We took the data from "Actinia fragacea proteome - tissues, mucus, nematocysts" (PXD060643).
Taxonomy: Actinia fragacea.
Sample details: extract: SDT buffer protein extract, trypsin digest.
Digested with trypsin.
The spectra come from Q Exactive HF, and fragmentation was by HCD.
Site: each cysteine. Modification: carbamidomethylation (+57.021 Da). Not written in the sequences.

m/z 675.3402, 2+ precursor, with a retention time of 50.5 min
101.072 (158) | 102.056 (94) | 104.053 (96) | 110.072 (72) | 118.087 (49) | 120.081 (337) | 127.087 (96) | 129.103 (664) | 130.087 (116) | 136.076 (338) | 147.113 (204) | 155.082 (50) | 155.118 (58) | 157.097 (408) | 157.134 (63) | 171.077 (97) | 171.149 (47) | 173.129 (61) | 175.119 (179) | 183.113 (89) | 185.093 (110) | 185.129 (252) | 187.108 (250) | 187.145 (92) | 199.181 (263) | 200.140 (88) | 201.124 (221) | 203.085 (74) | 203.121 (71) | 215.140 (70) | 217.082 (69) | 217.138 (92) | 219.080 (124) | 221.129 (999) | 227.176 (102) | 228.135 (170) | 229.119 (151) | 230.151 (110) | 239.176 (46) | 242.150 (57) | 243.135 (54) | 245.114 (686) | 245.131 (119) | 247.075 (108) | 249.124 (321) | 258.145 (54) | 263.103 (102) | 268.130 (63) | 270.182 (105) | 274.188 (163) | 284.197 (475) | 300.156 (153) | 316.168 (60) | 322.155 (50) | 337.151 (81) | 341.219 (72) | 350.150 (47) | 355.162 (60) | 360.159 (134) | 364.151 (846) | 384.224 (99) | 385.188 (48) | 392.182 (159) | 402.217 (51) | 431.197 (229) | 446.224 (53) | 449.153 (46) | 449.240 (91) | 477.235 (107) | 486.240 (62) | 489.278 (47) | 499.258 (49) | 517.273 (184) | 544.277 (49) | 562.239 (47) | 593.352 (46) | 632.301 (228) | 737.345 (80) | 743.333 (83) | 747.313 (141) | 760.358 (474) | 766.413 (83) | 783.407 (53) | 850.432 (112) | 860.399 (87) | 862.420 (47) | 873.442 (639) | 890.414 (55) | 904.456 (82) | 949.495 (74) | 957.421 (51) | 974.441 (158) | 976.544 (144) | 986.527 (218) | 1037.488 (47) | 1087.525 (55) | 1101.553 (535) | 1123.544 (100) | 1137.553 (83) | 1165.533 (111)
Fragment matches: [(221.13, "a2"), (364.15, "b3"), (873.44, "y7"), (1101.55, "y9"), (760.36, "y6"), (120.08, "imm(F)"), (249.12, "b2"), (632.30, "y5"), (986.53, "y8"), (517.27, "y4"), (175.12, "y1"), (274.19, "y2"), (101.07, "imm(Q)"), (477.24, "b4"), (102.06, "imm(E)"), (449.24, "a4"), (743.33, "y6-17"), (499.26, "y4-18")]
What it could be:
* TFDILQDNEVR, probability 99%
Calculated monoisotopic mass: 1348.6623 Da; Error: +2.6 ppm; Intensity explained: 37%; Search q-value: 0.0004; Residues the ladder does not order: T1-F2, N8-E9